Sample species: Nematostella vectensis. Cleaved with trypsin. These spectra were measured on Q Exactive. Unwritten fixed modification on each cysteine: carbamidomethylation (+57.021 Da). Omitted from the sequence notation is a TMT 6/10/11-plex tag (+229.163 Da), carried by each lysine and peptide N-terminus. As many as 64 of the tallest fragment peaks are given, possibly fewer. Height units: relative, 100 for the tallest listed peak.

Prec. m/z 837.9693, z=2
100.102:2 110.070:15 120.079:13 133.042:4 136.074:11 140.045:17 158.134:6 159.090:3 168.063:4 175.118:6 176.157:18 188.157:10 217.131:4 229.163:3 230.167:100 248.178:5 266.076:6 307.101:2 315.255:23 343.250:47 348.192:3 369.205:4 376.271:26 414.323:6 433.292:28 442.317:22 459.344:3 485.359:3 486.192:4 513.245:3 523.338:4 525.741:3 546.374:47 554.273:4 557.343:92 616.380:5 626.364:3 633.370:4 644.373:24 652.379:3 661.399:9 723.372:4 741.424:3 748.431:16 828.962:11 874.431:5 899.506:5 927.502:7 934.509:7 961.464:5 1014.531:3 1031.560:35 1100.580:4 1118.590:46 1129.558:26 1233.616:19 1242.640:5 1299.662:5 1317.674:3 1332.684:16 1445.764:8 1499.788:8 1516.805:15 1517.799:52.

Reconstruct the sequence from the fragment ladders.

At charge 2+, a precursor m/z of 837.9693 gives a neutral mass of 1673.924 Da.

y series from the C-terminal end, starting value H2O + H+ (19.018):
y1 376.271: +357.253 = K(+229.16)
y2 433.292: +57.021 = G
y3 546.374: +113.082 = L/I
y4 661.399: +115.025 = D
y5 748.431: +87.032 = S
y6 934.509: +186.078 = W
y7 1031.560: +97.051 = P
y8 1118.590: +87.030 = S
y9 1233.616: +115.026 = D
y10 1332.684: +99.068 = V
Going from the last y ion to the whole peptide (MH+): 342.25 = L/I with the terminal +229.16

b series from the N-terminal end, starting value H+ (1.007):
b1 343.250: +342.243 = L/I with the terminal +229.16
b2 442.317: +99.067 = V
b3 557.343: +115.026 = D
b4 644.373: +87.030 = S
b5 741.424: +97.051 = P
b6 927.502: +186.078 = W
b7 1014.531: +87.029 = S
b8 1129.558: +115.027 = D
b9 1242.640: +113.082 = L/I
b10 1299.662: +57.022 = G
Last b -> MH+ - H2O (whole peptide): 357.26 = K(+229.16)

Calculated mass 1673.939 Da; matched peptide LVDSPWSDLGK. These steps cannot tell L from I.

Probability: 99%
Peaks accounted for:
immonium W	159.090
intact tag	230.167
a1+	315.255
b1+	343.250
y1+	376.271
a2+	414.323
y2+	433.292
b2+	442.317
internal-DSPW	486.192
y3+	546.374
b3+	557.343
a4+	616.380
b4-H2O+	626.364
b4+	644.373
y4+	661.399
b5+	741.424
y5+	748.431
precursor-H2O++	828.962
a6+	899.506
b6+	927.502
y6+	934.509
b7+	1014.531
y7+	1031.560
y8-H2O+	1100.580
y8+	1118.590
b8+	1129.558
y9+	1233.616
b9+	1242.640
b10+	1299.662
y10+	1332.684